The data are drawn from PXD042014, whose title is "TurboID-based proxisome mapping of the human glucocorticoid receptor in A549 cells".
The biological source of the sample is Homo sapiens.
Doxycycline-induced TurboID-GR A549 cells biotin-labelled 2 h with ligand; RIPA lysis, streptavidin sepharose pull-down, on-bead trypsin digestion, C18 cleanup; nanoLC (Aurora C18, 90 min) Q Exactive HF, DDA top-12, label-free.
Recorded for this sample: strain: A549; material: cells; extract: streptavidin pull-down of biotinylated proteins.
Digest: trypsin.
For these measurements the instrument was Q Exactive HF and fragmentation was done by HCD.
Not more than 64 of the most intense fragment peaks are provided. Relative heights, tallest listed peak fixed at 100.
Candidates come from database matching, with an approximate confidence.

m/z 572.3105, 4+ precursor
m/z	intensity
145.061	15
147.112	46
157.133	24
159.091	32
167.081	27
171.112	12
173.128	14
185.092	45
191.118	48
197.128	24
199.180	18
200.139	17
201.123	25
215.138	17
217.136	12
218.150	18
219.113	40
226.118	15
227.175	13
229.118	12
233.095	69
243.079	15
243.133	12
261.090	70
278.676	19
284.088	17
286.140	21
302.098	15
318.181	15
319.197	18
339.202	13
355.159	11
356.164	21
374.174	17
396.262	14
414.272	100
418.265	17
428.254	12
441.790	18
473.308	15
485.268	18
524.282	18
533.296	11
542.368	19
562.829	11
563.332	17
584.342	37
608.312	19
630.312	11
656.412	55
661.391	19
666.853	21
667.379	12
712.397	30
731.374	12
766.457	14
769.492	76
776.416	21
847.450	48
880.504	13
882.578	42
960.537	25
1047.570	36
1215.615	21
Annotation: 147.11 = y1, 218.15 = y2, 319.20 = y3, 418.27 = y4, 533.30 = y5, 661.39 = y6, 776.42 = y7, 847.45 = y8, 960.54 = y9, 1047.57 = y10, 524.28 = y10 2+, 666.85 = y13 2+, 731.37 = y14 2+, 200.14 = b2, 428.25 = b4, 485.27 = b5, 584.34 = b6, 712.40 = b7, 201.12 = y2-NH3, 284.09 = int EGD-H2O, 286.14 = int LDG, 302.10 = int EGD
Peptide call: AKLDGVQLEGDLSLADKDVTAK - 99%
Chemical formula: C98H168N26O36 | Monoisotopic mass: 2285.2115 Da | Precursor error: +0.6 ppm | Intensity explained: 32% | Cleavages seen: 17 of 21 | Precursor neutral mass: 2285.213 Da | Order not shown by the fragments: A1-K2, L3-D4, G10-L12